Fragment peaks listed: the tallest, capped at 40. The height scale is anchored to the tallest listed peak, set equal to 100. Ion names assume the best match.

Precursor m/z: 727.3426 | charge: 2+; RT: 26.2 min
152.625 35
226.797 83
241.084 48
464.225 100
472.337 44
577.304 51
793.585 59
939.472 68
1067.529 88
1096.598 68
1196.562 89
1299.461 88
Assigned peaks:
ion	m/z
y3 +SW[Oxidation]R	464.23
y4 +I	577.30
y7 +TNF	939.47
y8 +Q	1067.53
y9 +E	1196.56
b2-NH3	241.08
Interpretation: QEEQTNFISW[Oxidation]R
Match confidence: likely, 70%
Not ruled out: anything else [long shot, 30%]
Measured neutral mass: 1452.671 Da

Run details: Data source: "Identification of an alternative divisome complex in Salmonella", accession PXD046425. Species of origin: Salmonella enterica subsp. enterica serovar Typhimurium str. SL1344. Recorded for this sample: strain: SL1344; material: membrane protein pull-down; genotype: deletion of PBP3SAL; medium: LB pH 4.6; time: mid-exponential phase; extract: NP-40 solubilised membrane proteins. Protease: trypsin. Measurements were performed with Orbitrap Exploris 240 as the instrument.